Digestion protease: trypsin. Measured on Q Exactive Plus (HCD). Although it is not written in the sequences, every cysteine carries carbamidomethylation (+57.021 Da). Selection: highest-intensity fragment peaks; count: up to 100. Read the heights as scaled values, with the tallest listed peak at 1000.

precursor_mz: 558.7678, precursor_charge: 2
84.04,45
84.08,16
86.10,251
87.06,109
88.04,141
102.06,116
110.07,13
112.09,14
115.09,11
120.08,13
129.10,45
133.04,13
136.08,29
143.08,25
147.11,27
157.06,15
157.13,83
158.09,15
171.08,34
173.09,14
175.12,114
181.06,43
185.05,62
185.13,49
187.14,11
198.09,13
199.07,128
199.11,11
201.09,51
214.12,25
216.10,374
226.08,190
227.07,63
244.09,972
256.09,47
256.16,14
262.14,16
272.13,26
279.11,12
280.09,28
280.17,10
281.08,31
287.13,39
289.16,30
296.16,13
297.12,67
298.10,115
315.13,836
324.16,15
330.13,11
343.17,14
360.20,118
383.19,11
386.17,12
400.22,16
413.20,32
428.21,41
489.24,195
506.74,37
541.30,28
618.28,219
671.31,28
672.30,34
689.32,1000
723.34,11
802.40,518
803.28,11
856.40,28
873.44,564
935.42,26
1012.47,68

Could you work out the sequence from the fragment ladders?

The 2+ precursor at m/z 558.7678 corresponds to a neutral mass of 1115.521 Da.

y ions, from the C-terminus, starting at water plus a proton (19.018):
y1 175.12: +156.10 = R
y2 289.16: +114.04 = N
y3 360.20: +71.04 = A
y4 489.24: +129.04 = E
y5 618.28: +129.04 = E
y6 689.32: +71.04 = A
y7 802.40: +113.08 = L/I
y8 873.44: +71.04 = A
The gap from the last y ion to the whole peptide (MH+) is 243.09, which corresponds to a gap that fits D + Q, or E + N, or G + W (order open)

With a proton (1.007) as the starting point, the b ladder from the N-terminus reads:
b2 244.09: +243.08 = a gap that fits D + Q, or E + N, or G + W (order open)
b3 315.13: +71.04 = A
b4 428.21: +113.08 = L/I

The steps fix [gap 243.08]ALAEEANR, where a mass stands for residues that they leave open. L is written for L/I.

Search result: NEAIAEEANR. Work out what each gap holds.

Gap 243.08 -> NE (243.086)
Total: 1115.521 Da calculated, 1115.521 Da from the precursor.

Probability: 0.99
Peak labels:
y6 689.32
b2 244.09
b3 315.13
y8 873.44
y7 802.40
a2 216.10
L/I immonium 86.10
y5 618.28
y4 489.24
b2-H2O 226.08
y3 360.20
E immonium 102.06
b3-NH3 298.10
y1 175.12
a1 87.06
int(AI-CO) 157.13
b3-H2O 297.12
b2-NH3 227.07
int(EA) 201.09
int(AI) 185.13
E-H2O immonium 84.04
b4 428.21
a3 287.13
y6-NH3 672.30
y2 289.16
y6-H2O 671.31
y2-NH3 272.13
a4 400.22
y1-NH3 158.09
y3-NH3 343.17
int(EA-CO) 173.09
int(AIA) 256.16
R-NH3 immonium 112.09
int(AEE) 330.13